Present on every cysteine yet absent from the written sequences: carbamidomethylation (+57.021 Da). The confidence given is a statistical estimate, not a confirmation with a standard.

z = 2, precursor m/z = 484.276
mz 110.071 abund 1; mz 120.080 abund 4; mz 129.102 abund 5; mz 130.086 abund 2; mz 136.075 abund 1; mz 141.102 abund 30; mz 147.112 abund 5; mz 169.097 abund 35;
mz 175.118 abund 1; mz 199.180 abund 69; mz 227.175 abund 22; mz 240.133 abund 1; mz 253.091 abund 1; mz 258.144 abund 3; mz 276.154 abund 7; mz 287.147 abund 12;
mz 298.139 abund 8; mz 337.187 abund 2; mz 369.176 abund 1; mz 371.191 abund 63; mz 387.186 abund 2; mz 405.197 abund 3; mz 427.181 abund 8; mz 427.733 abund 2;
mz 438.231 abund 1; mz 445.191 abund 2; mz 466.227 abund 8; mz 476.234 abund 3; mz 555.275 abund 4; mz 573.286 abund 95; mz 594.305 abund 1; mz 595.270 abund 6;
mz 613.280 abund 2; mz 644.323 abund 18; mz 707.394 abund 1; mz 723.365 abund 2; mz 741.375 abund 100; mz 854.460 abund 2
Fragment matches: 147.112 (y1 +K) | 276.154 (y2 +E) | 405.197 (y3 +E) | 476.234 (y4 +A) | 573.286 (y5 +P) | 287.147 (y5++) | 644.323 (y6 +A) | 741.375 (y7 +P) | 371.191 (y7++) | 854.460 (y8 +L) | 427.733 (y8++) | 227.175 (b2 +IL) | 129.102 (y1-H2O) | 130.086 (y1-NH3) | 258.144 (y2-H2O) | 387.186 (y3-H2O) | 555.275 (y5-H2O) | 723.365 (y7-H2O) | 199.180 (a2) | 141.102 (internal PA-CO) | 169.097 (internal PA) | 240.133 (internal APA) | 298.139 (internal PAE) | 337.187 (internal PAPA) | 369.176 (internal APAE) | 427.181 (internal PAEE) | 466.227 (internal PAPAE) | 595.270 (internal PAPAEE)
Best match: ILPAPAEEK
P(correct): 99%
Close rivals: none in contention
Modifications: none
Calculated mass: 966.5386 Da
Explained intensity: 97%
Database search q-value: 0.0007
Precursor neutral mass: 966.537 Da
Residues whose order the peaks leave open: none

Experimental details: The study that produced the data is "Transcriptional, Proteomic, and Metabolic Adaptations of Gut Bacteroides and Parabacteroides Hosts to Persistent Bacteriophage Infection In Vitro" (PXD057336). Pellets and lyophilized supernatants were lysed in SDS/TEAB, reduced with DTT, alkylated with IAA and trypsin-digested on S-Trap columns. 1D nanoLC-MS/MS ran on a 75 cm C18 column with a 140 min gradient on an Orbitrap Exploris 480, top-15 DDA. Peptides were generated by digestion with trypsin. Run on Orbitrap Exploris 480, fragmented with HCD.